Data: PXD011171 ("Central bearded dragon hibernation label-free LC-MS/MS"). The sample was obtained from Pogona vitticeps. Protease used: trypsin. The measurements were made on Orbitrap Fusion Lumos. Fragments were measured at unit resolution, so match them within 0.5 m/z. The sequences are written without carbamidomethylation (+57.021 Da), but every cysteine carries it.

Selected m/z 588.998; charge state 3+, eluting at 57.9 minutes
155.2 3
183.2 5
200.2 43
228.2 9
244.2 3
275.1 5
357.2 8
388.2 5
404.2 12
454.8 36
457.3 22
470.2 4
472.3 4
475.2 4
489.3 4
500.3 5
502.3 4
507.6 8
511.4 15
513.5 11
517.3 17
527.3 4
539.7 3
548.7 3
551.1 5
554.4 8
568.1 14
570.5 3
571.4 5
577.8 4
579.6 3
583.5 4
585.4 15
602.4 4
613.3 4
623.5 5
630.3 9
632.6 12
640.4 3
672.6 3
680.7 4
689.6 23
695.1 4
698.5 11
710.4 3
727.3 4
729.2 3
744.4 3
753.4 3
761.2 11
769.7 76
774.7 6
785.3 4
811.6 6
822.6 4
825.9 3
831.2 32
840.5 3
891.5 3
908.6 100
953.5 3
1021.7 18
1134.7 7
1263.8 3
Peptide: NICNELLPLIKPQGR (very strong)
Modifications: only the fixed ones | Molecular formula: C77H133N23O22S | Explained intensity: 66% | Backbone bonds with an ion: 10 of 14 | Protein's organism: Pogona vitticeps
Ions assigned: 457.3 [y4]; 585.4 [y5]; 698.5 [y6]; 811.6 [y7]; 908.6 [y8]; 454.8 [y8²⁺]; 1021.7 [y9]; 511.4 [y9²⁺]; 1134.7 [y10]; 568.1 [y10²⁺]; 1263.8 [y11]; 632.6 [y11²⁺]; 689.6 [y12²⁺]; 769.7 [y13²⁺]; 513.5 [y13³⁺]; 228.2 [b2]; 388.2 [b3]; 502.3 [b4]; 744.4 [b6]; 891.5 [y8-NH3]; 613.3 [b5-H2O]; 727.3 [b6-NH3]; 200.2 [a2]